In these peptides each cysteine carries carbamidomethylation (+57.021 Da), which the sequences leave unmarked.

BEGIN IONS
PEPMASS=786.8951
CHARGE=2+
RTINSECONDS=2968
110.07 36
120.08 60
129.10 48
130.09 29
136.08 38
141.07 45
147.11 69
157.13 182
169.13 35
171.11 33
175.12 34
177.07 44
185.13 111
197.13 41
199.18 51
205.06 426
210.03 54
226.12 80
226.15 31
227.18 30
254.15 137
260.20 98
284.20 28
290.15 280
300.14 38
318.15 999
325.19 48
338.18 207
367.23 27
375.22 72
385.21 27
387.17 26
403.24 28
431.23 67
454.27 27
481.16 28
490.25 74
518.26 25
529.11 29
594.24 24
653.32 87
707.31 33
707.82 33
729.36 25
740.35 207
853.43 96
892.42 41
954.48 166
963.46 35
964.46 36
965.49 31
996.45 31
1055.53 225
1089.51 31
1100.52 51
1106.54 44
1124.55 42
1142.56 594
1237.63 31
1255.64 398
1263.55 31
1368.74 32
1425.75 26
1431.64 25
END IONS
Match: M(ox)GLLSTTLSYDDLK [weak] or M(ox)GLLSTTLSYDDIK [weak]
Observed mass: 1571.776 Da
Annotation for the leading candidate: 147.11: y1, 260.20: y2, 375.22: y3, 490.25: y4, 653.32: y5, 740.35: y6, 853.43: y7, 954.48: y8, 1055.53: y9, 1142.56: y10, 1255.64: y11, 1368.74: y12, 1425.75: y13, 205.06: b2, 318.15: b3, 431.23: b4, 518.26: b5, 129.10: y1-H2O, 130.09: y1-NH3, 1124.55: y10-H2O, 1237.63: y11-H2O, 141.07: b2-CH4SO, 254.15: b3-CH4SO, 300.14: b3-H2O, 367.23: b4-CH4SO, 454.27: b5-CH4SO, 177.07: a2, 290.15: a3, 171.11: int(GL), 199.18: int(LL-CO), 227.18: int(LL), 284.20: int(GLL), 481.16: int(SYDD), 136.08: Imm-Y

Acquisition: Material from Cupriavidus necator H16 was analysed. Experimental condition: strain: H16 (DSM 428); genome: GCA_000009285.2; material: whole cells; setting: chemostat steady state; medium: minimal medium, ammonium limitation (fructose carbon source); dilution rate: 0.25 per hour. Protein digestion was performed with trypsin. Peptides were fragmented with HCD and the spectra were recorded on Q Exactive HF.